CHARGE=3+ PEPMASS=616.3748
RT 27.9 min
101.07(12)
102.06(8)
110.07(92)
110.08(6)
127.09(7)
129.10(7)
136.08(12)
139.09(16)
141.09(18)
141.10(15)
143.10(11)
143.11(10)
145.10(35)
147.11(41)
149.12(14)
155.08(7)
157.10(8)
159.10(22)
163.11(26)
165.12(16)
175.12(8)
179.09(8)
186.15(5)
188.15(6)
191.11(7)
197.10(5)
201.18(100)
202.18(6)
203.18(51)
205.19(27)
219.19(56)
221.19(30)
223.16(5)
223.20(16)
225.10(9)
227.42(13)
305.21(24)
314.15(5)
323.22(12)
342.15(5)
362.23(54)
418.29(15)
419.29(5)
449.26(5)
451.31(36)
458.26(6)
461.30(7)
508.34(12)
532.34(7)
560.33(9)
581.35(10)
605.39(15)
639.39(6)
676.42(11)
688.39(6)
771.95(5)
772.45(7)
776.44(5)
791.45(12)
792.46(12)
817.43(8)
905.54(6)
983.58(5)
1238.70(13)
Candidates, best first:
#1 (+304.21)-GPTQEFK(+304.21)K(+304.21) (90%)
Modifications: an iTRAQ 8-plex tag on the N-terminus, an iTRAQ 8-plex tag on K7 and an iTRAQ 8-plex tag on K8
Theoretical neutral mass: 1846.1081 Da
Intensity explained: 15%
Backbone bonds with an ion: 5 of 7
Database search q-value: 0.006
What each peak is: 451.31 = y1 +K(+304.21); 362.23 = b1 +(+304.21)-G; 560.33 = b3 +PT; 688.39 = b4 +Q; 817.43 = b5 +E; 532.34 = a3; 101.07 = imm Q; 102.06 = imm E; 305.21 = tag ion

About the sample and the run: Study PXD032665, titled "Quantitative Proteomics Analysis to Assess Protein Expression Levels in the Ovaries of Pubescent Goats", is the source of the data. Origin (species): Capra hircus. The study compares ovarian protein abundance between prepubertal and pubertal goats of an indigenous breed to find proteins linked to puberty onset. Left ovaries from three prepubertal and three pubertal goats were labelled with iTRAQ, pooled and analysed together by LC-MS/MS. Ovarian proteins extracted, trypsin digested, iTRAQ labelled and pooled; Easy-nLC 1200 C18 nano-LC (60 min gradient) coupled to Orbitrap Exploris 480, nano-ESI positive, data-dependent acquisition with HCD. Experimental condition: strain: Anhui white goat; material: ovary; itraq mix: prepubertal and pubertal ovaries. Protein cleavage by trypsin.